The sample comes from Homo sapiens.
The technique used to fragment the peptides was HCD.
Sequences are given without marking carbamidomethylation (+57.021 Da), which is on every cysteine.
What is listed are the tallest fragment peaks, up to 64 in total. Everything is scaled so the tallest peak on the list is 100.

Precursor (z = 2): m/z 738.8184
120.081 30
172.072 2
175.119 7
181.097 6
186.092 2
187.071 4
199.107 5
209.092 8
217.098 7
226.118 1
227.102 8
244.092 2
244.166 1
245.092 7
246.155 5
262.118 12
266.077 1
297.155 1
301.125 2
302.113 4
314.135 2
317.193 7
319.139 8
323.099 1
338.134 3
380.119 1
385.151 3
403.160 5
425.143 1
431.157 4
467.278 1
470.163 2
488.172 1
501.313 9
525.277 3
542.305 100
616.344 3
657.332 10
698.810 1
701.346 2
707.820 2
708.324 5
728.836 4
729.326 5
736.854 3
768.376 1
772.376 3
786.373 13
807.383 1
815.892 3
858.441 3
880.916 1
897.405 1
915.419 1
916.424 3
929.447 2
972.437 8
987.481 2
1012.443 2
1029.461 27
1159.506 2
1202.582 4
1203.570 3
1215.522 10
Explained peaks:
y1 +R 175.12
y2 +A 246.16
y3 +A 317.19
y5 +PQ 542.31
y6 +D 657.33
y7 +E 786.37
y8 +E 915.42
y9 +G 972.44
y10 +G 1029.46
y12 +GE 1215.52
b2 +FN 262.12
b3 +G 319.14
y5-NH3 525.28
y8-H2O 897.41
b2-NH3 245.09
b3-NH3 302.11
b4-NH3 431.16
b5-NH3 488.17
internal-NG 172.07
internal-GE 187.07
internal-PQ 226.12
internal-GEG 244.09
internal-PQA 297.16
F immonium 120.08
Candidates:
1) FNGEGGEEDPQAAR (prob. 0.99)
Modified residues: none | Source protein: Guanine nucleotide-binding protein G(s) subunit alpha isoforms short (GNAS, P63092) | Residues: 68-81 | Precursor neutral mass: 1475.622 Da | Residues whose order the peaks leave open: F1-N2, P10-Q11
Probably mixed in: EPEPESAAAQSQENQDTRPK (3+), giving b2 227.10, y2 244.17, y4 501.31, y5 616.34, y7 858.44, y8 987.48, y10 1202.58